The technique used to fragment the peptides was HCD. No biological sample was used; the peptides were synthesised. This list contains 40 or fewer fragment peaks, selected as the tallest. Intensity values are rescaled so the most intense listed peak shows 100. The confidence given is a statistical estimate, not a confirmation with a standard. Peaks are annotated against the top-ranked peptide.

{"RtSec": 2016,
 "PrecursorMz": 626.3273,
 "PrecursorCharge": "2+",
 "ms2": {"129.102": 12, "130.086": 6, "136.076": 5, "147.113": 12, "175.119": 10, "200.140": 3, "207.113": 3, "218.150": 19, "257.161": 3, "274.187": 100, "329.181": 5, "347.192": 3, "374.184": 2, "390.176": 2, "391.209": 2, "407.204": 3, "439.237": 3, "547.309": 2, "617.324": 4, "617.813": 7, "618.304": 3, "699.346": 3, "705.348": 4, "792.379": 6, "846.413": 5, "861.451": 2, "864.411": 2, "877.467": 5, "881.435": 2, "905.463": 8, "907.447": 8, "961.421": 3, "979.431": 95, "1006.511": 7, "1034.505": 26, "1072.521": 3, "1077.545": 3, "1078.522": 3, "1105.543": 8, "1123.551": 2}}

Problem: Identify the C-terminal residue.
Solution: The residue is lysine (K).

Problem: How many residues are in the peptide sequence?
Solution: 10 residues long.

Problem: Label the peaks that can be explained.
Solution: 129.102: y1-H2O, 130.086: y1-NH3, 147.113: y1, 200.140: y2-H2O, 207.113: a2, 218.150: y2, 329.181: y3-H2O, 347.192: y3, 374.184: b3-NH3, 391.209: b3, 547.309: y5, 617.324: parent-H2O(2+), 617.813: parent-NH3(2+), 705.348: b5, 792.379: b6, 861.451: y7, 877.467: a7, 905.463: b7, 1006.511: a8, 1034.505: b8, 1077.545: a9, 1105.543: b9

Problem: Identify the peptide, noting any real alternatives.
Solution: SFRWQSLEAK (confident, 99%)
Looks chimeric with: YSRFFYDVR (2+), giving 175.119: y1, 274.187: y2, 407.204: b3, 699.346: y5, 846.413: y6, 979.431: b7